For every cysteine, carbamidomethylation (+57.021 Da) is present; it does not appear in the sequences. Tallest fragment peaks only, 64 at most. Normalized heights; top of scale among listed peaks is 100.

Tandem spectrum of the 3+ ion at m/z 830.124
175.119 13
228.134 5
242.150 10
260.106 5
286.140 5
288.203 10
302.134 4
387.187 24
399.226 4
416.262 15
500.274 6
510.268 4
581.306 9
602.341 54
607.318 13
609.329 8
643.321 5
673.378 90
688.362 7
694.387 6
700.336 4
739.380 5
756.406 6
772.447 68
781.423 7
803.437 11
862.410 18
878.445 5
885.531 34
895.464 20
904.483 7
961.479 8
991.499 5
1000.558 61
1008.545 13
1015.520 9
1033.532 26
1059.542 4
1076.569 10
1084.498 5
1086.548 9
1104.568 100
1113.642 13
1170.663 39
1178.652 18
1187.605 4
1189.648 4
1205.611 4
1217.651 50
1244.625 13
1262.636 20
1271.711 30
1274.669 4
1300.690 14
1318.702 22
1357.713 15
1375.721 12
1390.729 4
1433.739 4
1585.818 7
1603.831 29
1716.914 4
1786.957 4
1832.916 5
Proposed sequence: LQVEHPVTEAITGLDLVAWQIR [almost certain]
Modified residues: none; Elemental formula: C113H182N30O33; Explained intensity: 79%; Cleavages seen: 17 of 21; Measured neutral mass: 2487.350 Da
What each peak is: 1104.568 b(10), 673.378 y(5), 772.447 y(6), 1000.558 y(8), 602.341 y(4), 1217.651 b(11), 1170.663 y(10), 885.531 y(7), 1271.711 y(11), 1603.831 b(15), 1033.532 b(9), 387.187 internal TGLD, 1318.702 b(12), 1357.713 b(13)-H2O, 416.262 y(3), 1300.690 b(12)-H2O, 607.318 b(5), 1113.642 y(9), 175.119 y(1), 1375.721 b(13), 803.437 b(7), 1076.569 a(10), 242.150 b(2), 288.203 y(2), 1086.548 b(10)-H2O, 1015.520 b(9)-H2O, 609.329 b(11)^2, 688.362 b(13)^2, 1585.818 b(15)-H2O, 904.483 b(8), 228.134 internal QV, 286.140 internal GLD, 399.226 internal GLDL, 302.134 internal TEA, 1716.914 b(16)

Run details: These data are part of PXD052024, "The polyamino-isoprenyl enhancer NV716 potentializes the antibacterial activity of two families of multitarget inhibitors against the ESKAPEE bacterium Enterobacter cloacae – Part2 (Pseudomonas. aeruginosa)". Taxon: Pseudomonas aeruginosa BWHPSA046. Recorded for this sample: strain: PAO1; material: total cell lysate; extract: streptavidin enrichment of desthiobiotin-clicked proteins. Digestion: trypsin. Spectra were acquired on Q Exactive Plus. Fragment peaks have been charge-reduced to 1+ wherever their charge could be determined.